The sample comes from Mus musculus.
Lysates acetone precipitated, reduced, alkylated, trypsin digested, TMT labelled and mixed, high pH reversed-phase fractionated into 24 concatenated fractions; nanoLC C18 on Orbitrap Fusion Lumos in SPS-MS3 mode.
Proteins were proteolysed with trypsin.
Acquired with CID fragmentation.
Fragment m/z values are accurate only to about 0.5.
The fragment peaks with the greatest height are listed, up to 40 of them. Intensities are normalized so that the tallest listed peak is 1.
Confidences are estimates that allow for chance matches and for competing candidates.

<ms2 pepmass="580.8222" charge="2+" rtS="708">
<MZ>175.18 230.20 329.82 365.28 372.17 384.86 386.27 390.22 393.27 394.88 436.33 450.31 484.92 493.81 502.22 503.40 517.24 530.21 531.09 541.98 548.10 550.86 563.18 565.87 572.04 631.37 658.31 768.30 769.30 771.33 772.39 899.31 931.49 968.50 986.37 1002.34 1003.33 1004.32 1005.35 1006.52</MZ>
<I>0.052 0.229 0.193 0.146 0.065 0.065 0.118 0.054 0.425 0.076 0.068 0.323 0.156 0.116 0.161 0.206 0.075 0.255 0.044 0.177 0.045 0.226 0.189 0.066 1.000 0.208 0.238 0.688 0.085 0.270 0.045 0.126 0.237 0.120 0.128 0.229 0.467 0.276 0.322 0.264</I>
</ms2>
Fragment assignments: y1+ at 175.18, a1+ at 365.28, y3-H2O+ at 372.17, y6++ at 384.86, b4++ at 386.27, y3+ at 390.22, b1+ at 393.27, b5++ at 450.31, b6++ at 493.81, a2+ at 502.22, y4+ at 503.40, b2+ at 530.21, b2+ isotope at 531.09, p-H2O++ at 572.04, y5+ at 631.37, b3+ at 658.31, y6+ at 768.30, y6+ isotope at 769.30, b4+ at 771.33, b4+ isotope at 772.39, b5+ at 899.31, b6-H2O+ at 968.50, b6+ at 986.37
Peptide: [TMT6plex]-YHQLQSR 99%
Modifications: a TMT 6/10/11-plex tag on the N-terminus | Formula: C48[13C]4H82N15[15N]O14 | Calculated mass: 1159.6301 Da | Taxon: Mus musculus | Neutral mass: 1159.630 Da